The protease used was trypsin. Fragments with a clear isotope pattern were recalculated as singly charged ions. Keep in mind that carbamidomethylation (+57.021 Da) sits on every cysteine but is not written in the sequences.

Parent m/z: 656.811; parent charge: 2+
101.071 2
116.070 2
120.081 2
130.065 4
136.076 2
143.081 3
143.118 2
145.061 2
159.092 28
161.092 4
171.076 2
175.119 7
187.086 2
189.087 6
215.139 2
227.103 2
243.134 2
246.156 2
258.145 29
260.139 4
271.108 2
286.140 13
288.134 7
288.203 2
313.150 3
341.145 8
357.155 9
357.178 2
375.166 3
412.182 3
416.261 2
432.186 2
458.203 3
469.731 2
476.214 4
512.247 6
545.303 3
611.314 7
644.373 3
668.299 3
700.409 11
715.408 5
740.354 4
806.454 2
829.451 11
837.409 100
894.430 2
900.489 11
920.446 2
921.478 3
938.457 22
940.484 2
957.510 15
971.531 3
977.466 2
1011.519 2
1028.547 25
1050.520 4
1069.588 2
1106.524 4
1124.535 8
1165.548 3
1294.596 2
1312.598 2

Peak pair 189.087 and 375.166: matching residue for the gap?
Peak-to-peak difference 186.079; matches tryptophan (W), residue mass 186.079.

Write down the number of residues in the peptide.
Peptide length = 11 residues.

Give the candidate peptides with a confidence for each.
STWTPEVSSYR, high, 99%

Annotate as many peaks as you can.
175.119 y1, 512.247 y4, 611.314 y5, 740.354 y6, 837.409 y7, 938.457 y8, 469.731 y8^2+, 1124.535 y9, 189.087 b2, 375.166 b3, 476.214 b4, 920.446 y8-H2O, 1106.524 y9-H2O, 171.076 b2-H2O, 357.155 b3-H2O, 458.203 b4-H2O, 161.092 a2, 227.103 int. PE, 260.139 int. TW-CO, 288.134 int. TW, 136.076 imm Y, 159.092 imm W

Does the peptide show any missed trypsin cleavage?
None.

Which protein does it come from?
Coilin isoform X1 (LOC104236869, A0A1U7XEA1, Nicotiana sylvestris), residues 637 to 647; the same sequence is also encoded elsewhere (other genes: 4).

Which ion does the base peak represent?
The m/z 837.409 peak is y7, meaning the last 7 residues (PEVSSYR), charge 1+.

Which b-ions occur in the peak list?
b2, b3 and b4.